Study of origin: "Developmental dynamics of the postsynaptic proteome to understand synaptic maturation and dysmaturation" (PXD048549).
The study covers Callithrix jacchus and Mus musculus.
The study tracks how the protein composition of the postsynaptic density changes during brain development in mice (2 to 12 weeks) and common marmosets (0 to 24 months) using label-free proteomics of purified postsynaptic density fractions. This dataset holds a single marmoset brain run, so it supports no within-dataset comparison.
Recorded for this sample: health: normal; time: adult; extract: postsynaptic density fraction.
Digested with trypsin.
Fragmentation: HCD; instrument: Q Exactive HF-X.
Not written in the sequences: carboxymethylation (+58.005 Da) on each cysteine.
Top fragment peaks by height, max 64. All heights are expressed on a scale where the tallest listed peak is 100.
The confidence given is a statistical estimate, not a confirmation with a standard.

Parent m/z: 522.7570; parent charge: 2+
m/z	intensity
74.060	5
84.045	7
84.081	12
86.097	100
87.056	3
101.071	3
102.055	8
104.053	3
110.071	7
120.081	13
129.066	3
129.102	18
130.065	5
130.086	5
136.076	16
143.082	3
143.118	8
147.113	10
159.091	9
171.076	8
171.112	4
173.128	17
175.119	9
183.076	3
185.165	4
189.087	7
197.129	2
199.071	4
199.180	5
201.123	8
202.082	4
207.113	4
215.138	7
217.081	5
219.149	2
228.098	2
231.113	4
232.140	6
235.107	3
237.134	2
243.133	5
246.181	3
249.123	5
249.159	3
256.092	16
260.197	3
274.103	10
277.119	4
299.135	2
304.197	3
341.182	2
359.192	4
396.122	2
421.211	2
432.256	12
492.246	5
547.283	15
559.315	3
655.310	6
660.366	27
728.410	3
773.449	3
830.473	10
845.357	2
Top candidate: EFIYACLK - 99%
Modified residues: only the fixed ones
Calculated monoisotopic mass: 1043.4998 Da
Mass error: -0.3 ppm
Backbone bonds with an ion: 6 of 7
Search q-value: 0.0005
Fragment ions: 86.097 (L/I immonium) | 129.102 (y1-H2O) | 136.076 (Y immonium) | 120.081 (F immonium) | 84.081 (K-NH3 immonium) | 147.113 (y1) | 102.055 (a1) | 84.045 (E-H2O immonium) | 655.310 (y5) | 249.123 (a2) | 130.086 (y1-NH3) | 492.246 (y4) | 277.119 (b2) | 260.197 (y2) | 396.122 (internal YAC) | 421.211 (y3)